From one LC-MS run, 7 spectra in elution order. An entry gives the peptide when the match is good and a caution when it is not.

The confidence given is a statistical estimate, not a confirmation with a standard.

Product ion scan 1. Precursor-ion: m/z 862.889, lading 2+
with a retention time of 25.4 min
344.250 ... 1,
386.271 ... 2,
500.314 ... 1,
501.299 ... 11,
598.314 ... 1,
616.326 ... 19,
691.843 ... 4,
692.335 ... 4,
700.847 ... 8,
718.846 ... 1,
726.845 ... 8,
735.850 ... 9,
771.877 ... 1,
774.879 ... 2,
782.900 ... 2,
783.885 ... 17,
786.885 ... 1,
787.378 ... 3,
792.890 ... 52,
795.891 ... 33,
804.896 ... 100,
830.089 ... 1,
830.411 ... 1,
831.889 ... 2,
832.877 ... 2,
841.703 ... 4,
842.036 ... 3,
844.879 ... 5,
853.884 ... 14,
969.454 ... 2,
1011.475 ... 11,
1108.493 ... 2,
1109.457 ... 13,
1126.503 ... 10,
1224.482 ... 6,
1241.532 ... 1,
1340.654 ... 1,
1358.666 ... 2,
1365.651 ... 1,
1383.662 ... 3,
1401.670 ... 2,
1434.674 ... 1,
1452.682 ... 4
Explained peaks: 1109.457 (y9), 1224.482 (y10 +D), 386.271 (b1 +(+229.16)-R), 501.299 (b2 +D), 616.326 (b3 +D), 1383.662 (b10), 692.335 (b10^2), 1011.475 (y9-H3PO4), 1126.503 (y10-H3PO4), 1241.532 (y11-H3PO4), 598.314 (b3-H2O), 1365.651 (b10-H2O), 1452.682 (b11-H3PO4), 726.845 (b11-H3PO4^2), 853.884 (parent-H2O^2)
First choice: (+229.16)-RDDGGYGRYNS(+79.97)R
Probability: 90%
PTMs: a TMT 6/10/11-plex tag on the N-terminus and phosphorylation on S11 | Share of listed intensity explained: 29% | From protein: Serine/arginine-rich splicing factor 1 (PF3D7_0517300, Q8I3T5)

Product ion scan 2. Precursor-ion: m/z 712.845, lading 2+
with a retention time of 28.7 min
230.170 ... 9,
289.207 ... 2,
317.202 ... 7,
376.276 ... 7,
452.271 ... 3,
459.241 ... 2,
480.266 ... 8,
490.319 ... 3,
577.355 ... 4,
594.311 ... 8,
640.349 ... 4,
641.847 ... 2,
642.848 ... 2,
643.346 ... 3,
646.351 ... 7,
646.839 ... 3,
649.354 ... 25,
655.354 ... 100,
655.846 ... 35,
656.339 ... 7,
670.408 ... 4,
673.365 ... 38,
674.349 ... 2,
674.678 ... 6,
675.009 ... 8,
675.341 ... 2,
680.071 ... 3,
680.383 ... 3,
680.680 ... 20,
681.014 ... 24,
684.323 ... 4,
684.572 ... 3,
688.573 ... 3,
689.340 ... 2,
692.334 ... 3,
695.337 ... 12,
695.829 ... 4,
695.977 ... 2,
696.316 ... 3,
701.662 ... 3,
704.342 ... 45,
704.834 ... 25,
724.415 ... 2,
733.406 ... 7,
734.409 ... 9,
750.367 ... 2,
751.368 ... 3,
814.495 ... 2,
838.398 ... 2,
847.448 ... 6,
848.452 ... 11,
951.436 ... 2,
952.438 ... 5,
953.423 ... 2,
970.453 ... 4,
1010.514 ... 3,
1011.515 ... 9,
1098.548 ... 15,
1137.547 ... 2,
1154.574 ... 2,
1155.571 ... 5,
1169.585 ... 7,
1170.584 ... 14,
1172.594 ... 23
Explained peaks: 376.276 (y1 +K(+229.16)), 490.319 (y2 +N), 577.355 (y3 +S), 317.202 (b1 +(+229.16)-S), 480.266 (b2 +Y), 594.311 (b3 +N), 733.406 (y5-H3PO4), 847.448 (y6-H3PO4), 1010.514 (y7-H3PO4), 750.367 (b5-H3PO4), 951.436 (b7-H3PO4), 289.207 (a1), 452.271 (a2), 230.170 (intact tag)
First choice: (+229.16)-SYNS(+79.97)SSNK(+229.16)
Probability: 60%
Close rivals: (+229.16)-SYNSS(+79.97)SNK(+229.16) [40%]
From protein: Ubiquitin specific protease, putative (PF3D7_0904600, Q8I3A3)

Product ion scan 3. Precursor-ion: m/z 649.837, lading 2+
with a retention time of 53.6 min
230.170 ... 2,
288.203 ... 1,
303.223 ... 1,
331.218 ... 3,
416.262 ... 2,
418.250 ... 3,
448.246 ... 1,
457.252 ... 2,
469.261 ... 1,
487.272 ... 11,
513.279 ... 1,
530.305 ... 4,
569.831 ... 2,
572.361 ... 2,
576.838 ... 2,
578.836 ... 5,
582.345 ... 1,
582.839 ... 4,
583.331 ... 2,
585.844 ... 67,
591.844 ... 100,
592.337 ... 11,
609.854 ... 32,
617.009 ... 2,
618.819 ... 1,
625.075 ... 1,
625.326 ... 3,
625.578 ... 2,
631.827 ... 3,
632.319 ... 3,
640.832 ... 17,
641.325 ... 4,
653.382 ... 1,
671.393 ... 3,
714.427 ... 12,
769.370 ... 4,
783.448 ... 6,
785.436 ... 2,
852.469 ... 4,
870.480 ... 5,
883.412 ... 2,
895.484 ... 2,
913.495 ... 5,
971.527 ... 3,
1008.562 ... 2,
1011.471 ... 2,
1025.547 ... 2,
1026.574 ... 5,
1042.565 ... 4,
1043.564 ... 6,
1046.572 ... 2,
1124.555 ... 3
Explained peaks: 288.203 (y2 +IR), 416.262 (y3 +Q), 530.305 (y4 +N), 714.427 (y6 +LA), 331.218 (b1 +(+229.16)-T), 418.250 (b2 +S), 769.370 (b5 +S(+79.97)LA), 883.412 (b6 +N), 1011.471 (b7 +Q), 1124.555 (b8 +I), 513.279 (y4-NH3), 783.448 (y7-H3PO4), 870.480 (y8-H3PO4), 487.272 (b3-H3PO4), 671.393 (b5-H3PO4), 785.436 (b6-H3PO4), 913.495 (b7-H3PO4), 1026.574 (b8-H3PO4), 303.223 (a1), 640.832 (parent-H2O^2), 641.325 (parent-NH3^2), 230.170 (intact tag)
First choice: (+229.16)-TSS(+79.97)LANQIR
Probability: 99%
PTMs: a TMT 6/10/11-plex tag on the N-terminus and phosphorylation on S3 | Share of listed intensity explained: 27% | From protein: DnaJ protein, putative (PF3D7_0523400, Q8I3N0)

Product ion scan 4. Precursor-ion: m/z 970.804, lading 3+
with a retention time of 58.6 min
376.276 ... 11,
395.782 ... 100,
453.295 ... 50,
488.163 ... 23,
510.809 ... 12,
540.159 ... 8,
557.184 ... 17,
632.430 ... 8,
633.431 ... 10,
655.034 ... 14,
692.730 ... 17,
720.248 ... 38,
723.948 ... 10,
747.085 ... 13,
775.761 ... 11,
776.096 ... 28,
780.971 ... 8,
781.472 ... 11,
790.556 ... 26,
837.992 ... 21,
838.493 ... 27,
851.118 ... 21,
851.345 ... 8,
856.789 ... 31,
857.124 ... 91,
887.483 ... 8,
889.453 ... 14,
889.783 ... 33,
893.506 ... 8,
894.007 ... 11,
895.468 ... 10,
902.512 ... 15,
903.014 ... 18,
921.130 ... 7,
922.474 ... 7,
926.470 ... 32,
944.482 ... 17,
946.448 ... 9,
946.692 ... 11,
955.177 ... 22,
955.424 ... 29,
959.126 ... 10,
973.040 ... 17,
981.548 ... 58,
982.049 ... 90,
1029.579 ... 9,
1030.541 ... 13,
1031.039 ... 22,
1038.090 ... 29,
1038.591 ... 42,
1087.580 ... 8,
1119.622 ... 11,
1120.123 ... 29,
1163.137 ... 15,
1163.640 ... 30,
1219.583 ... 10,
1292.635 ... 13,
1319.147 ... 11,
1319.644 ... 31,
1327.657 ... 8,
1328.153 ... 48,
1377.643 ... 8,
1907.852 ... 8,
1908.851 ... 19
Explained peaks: 376.276 (y1 +K(+229.16)), 790.556 (y3 +GK(+229.16)), 395.782 (y3^2), 453.295 (y4^2 +D), 510.809 (y5^2 +D), 1030.541 (y12^2), 889.453 (y17^3), 488.163 (b4), 851.345 (b7 +SYI), 723.948 (y7-H3PO4^2), 780.971 (y8-H3PO4^2), 837.992 (y9-H3PO4^2), 902.512 (y10-H3PO4^2), 981.548 (y12-H3PO4^2), 1038.090 (y13-H3PO4^2), 1119.622 (y14-H3PO4^2), 1163.137 (y15-H3PO4^2), 557.184 (b5-H2O), 720.248 (b6-H2O), 1907.852 (b15-H3PO4), 781.472 (y8-H3PO4^2 isotope), 838.493 (y9-H3PO4^2 isotope), 889.783 (y17^3 isotope), 903.014 (y10-H3PO4^2 isotope), 982.049 (y12-H3PO4^2 isotope), 1031.039 (y12^2 isotope), 1038.591 (y13-H3PO4^2 isotope), 1163.640 (y15-H3PO4^2 isotope)
First choice: (+42.01)-SDNESYISAENNK(+229.16)S(+79.97)DDGK(+229.16)K(+229.16)
Probability: 99%
PTMs: acetylation on the N-terminus, a TMT 6/10/11-plex tag on K13, phosphorylation on S14, a TMT 6/10/11-plex tag on K18 and a TMT 6/10/11-plex tag on K19 | Share of listed intensity explained: 54% | From protein: CRAL/TRIO domain-containing protein, putative (PF3D7_0920700, Q8I2U6)

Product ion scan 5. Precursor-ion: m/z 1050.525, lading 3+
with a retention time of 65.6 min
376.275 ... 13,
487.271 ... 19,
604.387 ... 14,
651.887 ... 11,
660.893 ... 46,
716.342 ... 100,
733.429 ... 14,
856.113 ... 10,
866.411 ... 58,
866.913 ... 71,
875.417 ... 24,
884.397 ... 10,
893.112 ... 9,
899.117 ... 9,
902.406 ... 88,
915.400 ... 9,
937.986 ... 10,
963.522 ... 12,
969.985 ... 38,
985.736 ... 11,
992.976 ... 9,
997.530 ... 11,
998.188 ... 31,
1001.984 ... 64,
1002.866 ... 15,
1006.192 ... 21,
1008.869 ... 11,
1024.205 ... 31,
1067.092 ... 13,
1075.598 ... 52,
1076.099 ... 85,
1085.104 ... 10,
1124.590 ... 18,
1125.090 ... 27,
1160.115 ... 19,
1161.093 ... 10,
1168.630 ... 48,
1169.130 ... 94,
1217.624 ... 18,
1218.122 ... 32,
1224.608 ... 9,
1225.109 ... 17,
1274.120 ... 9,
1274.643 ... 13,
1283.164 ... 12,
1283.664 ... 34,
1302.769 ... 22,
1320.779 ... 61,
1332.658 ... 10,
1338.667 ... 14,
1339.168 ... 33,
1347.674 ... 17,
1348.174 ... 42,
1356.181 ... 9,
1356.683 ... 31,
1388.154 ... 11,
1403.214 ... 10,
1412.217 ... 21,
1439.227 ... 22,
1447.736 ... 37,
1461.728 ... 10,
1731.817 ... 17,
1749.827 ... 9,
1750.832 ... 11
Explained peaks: 376.275 (y1 +K(+229.16)), 604.387 (y3 +VE), 733.429 (y4 +E), 963.522 (y6 +TE), 1320.779 (y7 +K(+229.16)), 660.893 (y7^2), 1124.590 (y14^2), 1217.624 (y16^2 +AD), 487.271 (b3 +(+229.16)-GAE), 716.342 (b6 +GGD), 902.406 (b8 +AD), 915.400 (b15^2), 1302.769 (y7-H2O), 651.887 (y7-H2O^2), 1075.598 (y14-H3PO4^2), 1168.630 (y16-H3PO4^2), 1283.164 (y19-H3PO4^2), 1347.674 (y20-H3PO4^2), 1388.154 (y20-NH3^2), 884.397 (b8-H2O), 1731.817 (b15-H3PO4), 866.411 (b15-H3PO4^2), 1224.608 (b19-H3PO4^2), 1338.667 (b21-H3PO4^2), 866.913 (b15-H3PO4^2 isotope), 1076.099 (y14-H3PO4^2 isotope), 1125.090 (y14^2 isotope), 1169.130 (y16-H3PO4^2 isotope), 1218.122 (y16^2 isotope), 1225.109 (b19-H3PO4^2 isotope), 1283.664 (y19-H3PO4^2 isotope), 1339.168 (b21-H3PO4^2 isotope), 1348.174 (y20-H3PO4^2 isotope)
First choice: (+229.16)-GAEGGDADNVRYS(+79.97)IDK(+229.16)TEEVEK(+229.16)
Probability: 90%
PTMs: a TMT 6/10/11-plex tag on the N-terminus, phosphorylation on S13, a TMT 6/10/11-plex tag on K16 and a TMT 6/10/11-plex tag on K22 | Share of listed intensity explained: 67% | From protein: E3 ubiquitin-protein ligase CHIP (PF3D7_0707700, Q8IC12)

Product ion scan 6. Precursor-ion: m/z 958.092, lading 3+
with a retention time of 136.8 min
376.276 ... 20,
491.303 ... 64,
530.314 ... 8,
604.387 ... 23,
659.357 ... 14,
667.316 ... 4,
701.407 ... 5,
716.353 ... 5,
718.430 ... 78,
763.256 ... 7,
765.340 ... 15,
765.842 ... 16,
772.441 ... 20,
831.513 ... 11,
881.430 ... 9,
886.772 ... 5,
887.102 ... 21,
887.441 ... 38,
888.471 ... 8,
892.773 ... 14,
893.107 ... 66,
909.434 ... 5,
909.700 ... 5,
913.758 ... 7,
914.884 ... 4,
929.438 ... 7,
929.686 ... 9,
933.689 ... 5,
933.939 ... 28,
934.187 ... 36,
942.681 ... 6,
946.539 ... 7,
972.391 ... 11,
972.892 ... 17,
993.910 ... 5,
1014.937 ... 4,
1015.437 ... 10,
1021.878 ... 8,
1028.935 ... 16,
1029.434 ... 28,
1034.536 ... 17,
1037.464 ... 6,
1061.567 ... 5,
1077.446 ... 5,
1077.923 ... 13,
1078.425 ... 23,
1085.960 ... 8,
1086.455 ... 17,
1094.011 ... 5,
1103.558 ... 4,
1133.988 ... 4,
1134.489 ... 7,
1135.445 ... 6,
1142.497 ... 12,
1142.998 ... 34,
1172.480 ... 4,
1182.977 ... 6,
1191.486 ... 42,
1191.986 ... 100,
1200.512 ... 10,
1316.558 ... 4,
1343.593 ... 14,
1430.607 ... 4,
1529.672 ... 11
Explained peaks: 376.276 (y1 +K(+229.16)), 491.303 (y2 +D), 604.387 (y3 +I), 718.430 (y4 +N), 831.513 (y5 +I), 946.539 (y6 +D), 1061.567 (y7 +D), 1343.593 (y9 +S(+79.97)D), 530.314 (b3 +(+229.16)-SNV), 659.357 (b4 +E), 772.441 (b5 +L), 1034.536 (b7 +DF), 1316.558 (b9 +S(+79.97)D), 1430.607 (b10 +N), 1529.672 (b11 +V), 701.407 (y4-NH3), 1103.558 (b8-H3PO4)
First choice: (+229.16)-SNVELDFS(+79.97)DNVS(+79.97)DDDINIDK(+229.16)
Probability: 99%
PTMs: a TMT 6/10/11-plex tag on the N-terminus, phosphorylation on S8, phosphorylation on S12 and a TMT 6/10/11-plex tag on K20 | Share of listed intensity explained: 30% | From protein: Rhoptry protein (PF3D7_1466900, Q8IKG8)

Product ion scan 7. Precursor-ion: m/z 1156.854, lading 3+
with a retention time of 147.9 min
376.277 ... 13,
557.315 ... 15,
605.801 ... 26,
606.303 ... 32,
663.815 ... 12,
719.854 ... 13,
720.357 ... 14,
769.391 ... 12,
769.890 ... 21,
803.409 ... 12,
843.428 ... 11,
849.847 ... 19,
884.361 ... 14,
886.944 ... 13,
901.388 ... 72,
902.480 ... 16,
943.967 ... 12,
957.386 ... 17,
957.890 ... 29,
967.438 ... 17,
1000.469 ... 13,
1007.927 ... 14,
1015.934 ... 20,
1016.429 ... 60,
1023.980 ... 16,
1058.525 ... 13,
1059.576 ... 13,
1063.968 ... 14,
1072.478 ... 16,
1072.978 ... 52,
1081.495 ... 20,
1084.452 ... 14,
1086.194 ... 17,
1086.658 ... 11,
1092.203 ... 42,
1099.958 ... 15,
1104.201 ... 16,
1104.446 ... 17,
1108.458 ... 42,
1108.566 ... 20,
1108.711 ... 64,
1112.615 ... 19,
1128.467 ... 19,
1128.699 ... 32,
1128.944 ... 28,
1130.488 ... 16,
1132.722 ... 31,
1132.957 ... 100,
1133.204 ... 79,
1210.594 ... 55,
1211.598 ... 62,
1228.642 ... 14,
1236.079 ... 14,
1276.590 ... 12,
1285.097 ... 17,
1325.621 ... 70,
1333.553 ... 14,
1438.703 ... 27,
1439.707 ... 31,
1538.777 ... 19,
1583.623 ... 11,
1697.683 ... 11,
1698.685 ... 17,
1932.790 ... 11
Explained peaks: 376.277 (y1 +K(+229.16)), 901.388 (y5), 1210.594 (y8 +PLV), 605.801 (y8^2), 1325.621 (y9 +D), 1438.703 (y10 +L), 719.854 (y10^2), 769.391 (y11^2 +V), 1058.525 (b7), 1697.683 (b12), 803.409 (y5-H3PO4), 884.361 (y5-NH3), 902.480 (y6-H3PO4), 1112.615 (y8-H3PO4), 606.303 (y8^2 isotope), 720.357 (y10^2 isotope), 769.890 (y11^2 isotope), 1211.598 (y8 isotope), 1439.707 (y10 isotope), 1698.685 (b12 isotope)
First choice: (+229.16)-IQNNNNMS(+79.97)DENNSFVLDPLVS(+79.97)DENK(+229.16)
Probability: 85%
Close rivals: (+229.16)-IQNNNNMSDENNS(+79.97)FVLDPLVS(+79.97)DENK(+229.16) [5%]
PTMs: a TMT 6/10/11-plex tag on the N-terminus, phosphorylation on S8, phosphorylation on S21 and a TMT 6/10/11-plex tag on K25 | Share of listed intensity explained: 34% | From protein: Uncharacterized protein (PF3D7_0826900, C0H4Y1)

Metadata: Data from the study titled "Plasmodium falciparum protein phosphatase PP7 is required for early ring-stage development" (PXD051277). Organism(s): Plasmodium falciparum 3D7. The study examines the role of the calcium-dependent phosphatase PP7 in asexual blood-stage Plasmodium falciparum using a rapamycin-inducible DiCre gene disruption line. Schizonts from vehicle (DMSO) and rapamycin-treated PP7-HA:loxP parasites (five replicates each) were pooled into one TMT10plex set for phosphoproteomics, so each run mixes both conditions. Digest: trypsin. Fragmentation was carried out by CID, with Orbitrap Eclipse as the instrument.